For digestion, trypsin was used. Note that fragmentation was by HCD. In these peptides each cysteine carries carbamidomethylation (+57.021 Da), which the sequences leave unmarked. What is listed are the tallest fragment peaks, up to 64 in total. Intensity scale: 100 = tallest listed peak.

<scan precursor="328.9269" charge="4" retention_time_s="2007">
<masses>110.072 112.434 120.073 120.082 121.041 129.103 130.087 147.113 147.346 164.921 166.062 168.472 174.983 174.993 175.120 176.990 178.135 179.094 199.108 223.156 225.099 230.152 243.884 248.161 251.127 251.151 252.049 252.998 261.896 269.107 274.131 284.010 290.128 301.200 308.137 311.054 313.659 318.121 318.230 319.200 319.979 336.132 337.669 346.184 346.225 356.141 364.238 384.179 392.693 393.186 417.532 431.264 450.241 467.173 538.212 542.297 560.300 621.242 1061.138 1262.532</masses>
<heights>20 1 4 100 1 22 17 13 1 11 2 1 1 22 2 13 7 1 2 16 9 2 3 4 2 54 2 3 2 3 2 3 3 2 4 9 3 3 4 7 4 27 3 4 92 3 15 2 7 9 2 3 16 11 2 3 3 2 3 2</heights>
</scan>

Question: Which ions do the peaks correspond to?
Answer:
- immonium F, 120.08
- b3-H2O, 346.23
- b2, 251.15
- y1-H2O, 129.10
- immonium H, 110.07
- y1-NH3, 130.09
- a2, 223.16
- y4, 450.24
- b3, 364.24
- y1, 147.11
- int(SH), 225.10
- y7-NH3++, 393.19
- y3, 319.20
- y7-H2O++, 392.69
- y2, 248.16
- int(HM), 269.11
- int(SHM), 356.14
- y6++, 337.67
- y2-H2O, 230.15

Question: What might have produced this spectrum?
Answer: HLLFQSHMATK (99%)

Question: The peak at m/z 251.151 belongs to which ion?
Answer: m/z 251.151: b2, the first 2 residues (HL), charge 1+.

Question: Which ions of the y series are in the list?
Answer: y1, y2, y3, y4 and y6.

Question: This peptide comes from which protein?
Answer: Septin-10 (SEPTIN10, Q9P0V9), residues 9 to 19.